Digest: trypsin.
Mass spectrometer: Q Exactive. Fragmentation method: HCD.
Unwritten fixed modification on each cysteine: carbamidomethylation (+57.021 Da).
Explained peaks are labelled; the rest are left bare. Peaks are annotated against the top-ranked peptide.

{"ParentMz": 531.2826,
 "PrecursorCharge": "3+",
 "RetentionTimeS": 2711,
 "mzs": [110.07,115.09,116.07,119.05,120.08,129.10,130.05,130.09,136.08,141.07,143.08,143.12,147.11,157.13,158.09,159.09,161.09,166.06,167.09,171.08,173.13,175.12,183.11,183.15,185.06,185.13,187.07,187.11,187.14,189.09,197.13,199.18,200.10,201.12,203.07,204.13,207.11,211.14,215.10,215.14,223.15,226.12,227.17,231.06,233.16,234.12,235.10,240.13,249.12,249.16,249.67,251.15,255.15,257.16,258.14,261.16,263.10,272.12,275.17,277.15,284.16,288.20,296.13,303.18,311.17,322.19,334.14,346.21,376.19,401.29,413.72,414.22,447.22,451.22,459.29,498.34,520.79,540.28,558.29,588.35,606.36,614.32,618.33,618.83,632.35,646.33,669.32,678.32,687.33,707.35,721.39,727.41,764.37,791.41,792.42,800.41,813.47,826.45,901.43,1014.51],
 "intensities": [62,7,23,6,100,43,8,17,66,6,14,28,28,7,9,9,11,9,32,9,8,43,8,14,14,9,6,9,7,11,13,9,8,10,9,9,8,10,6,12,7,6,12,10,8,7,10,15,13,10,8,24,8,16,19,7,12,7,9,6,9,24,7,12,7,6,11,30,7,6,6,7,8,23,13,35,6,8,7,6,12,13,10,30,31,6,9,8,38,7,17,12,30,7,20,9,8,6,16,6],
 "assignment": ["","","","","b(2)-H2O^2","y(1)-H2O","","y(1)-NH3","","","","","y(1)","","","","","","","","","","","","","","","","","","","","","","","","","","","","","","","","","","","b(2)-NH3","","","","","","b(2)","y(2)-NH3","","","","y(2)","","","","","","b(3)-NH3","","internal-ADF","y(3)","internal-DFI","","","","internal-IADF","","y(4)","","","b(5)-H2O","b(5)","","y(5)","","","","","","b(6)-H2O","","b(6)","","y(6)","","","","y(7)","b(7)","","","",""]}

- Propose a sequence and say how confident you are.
  1. KQAETEIADFIAQK - 0.99